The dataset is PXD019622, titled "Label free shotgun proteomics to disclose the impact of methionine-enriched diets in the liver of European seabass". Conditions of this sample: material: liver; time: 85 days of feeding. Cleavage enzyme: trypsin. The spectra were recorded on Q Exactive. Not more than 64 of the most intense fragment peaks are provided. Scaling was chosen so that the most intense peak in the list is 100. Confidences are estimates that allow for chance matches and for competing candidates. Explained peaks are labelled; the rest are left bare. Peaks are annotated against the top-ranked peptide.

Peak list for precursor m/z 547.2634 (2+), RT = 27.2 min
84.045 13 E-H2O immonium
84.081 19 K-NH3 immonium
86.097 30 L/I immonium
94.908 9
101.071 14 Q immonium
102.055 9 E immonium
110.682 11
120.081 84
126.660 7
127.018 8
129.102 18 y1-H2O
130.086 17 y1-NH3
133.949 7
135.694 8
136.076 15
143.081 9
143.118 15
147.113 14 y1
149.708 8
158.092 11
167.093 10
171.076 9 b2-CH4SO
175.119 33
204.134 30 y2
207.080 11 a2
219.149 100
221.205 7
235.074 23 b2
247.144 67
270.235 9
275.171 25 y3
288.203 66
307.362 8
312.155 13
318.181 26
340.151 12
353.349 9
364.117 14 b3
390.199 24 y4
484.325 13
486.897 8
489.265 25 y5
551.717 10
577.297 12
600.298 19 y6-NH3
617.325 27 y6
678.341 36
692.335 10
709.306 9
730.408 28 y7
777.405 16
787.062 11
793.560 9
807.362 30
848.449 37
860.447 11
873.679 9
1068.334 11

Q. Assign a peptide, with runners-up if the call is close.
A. M(ox)SELQVDAGK
Estimated confidence: confident, 99%
Probable second peptide in the scan: FVAVTSSNAAK (2+), giving 247.144 is b2 | 318.181 is b3 | 577.297 is y6 | 678.341 is y7 | 777.405 is y8 | 848.449 is y9